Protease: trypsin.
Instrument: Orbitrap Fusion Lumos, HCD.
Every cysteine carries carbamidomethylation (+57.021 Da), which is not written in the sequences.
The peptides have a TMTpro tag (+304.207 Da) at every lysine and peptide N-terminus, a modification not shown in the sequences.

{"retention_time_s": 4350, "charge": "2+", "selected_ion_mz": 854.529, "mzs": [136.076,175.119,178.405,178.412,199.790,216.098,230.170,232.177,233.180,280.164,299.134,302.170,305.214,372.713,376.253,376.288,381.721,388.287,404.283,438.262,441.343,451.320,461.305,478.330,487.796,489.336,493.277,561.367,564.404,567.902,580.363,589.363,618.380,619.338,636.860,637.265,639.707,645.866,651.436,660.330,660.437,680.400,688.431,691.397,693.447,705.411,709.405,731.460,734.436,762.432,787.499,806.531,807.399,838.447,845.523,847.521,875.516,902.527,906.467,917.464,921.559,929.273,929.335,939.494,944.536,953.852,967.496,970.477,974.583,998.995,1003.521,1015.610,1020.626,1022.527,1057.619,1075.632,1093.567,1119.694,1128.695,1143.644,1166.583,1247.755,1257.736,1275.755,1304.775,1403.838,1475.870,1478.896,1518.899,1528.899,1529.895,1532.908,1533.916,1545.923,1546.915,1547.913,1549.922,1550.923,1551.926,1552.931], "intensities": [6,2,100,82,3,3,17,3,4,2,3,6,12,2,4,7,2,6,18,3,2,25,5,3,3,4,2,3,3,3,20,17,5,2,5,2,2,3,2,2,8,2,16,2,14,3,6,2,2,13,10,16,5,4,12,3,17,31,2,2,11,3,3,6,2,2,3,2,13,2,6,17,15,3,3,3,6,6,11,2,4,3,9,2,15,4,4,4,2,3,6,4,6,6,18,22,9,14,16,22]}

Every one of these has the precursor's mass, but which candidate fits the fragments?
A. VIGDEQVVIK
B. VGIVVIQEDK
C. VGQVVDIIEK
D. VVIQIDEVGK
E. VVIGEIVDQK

C fits best.

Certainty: confident, 99%
Interpreted peaks:
tag ion: 305.21
a1+: 376.29
b1+: 404.28
y1+: 451.32
b2+: 461.31
a3+: 561.37
y2+: 580.36
b3+: 589.36
a4+: 660.44
b4+: 688.43
y3+: 693.45
b5+: 787.50
y4+: 806.53
parent-H2O++: 845.52
b6+: 902.53
y5+: 921.56
b7+: 1015.61
y6+: 1020.63
y7+: 1119.69
b8+: 1128.70
y8+: 1247.76
b9+: 1257.74
y9+: 1304.78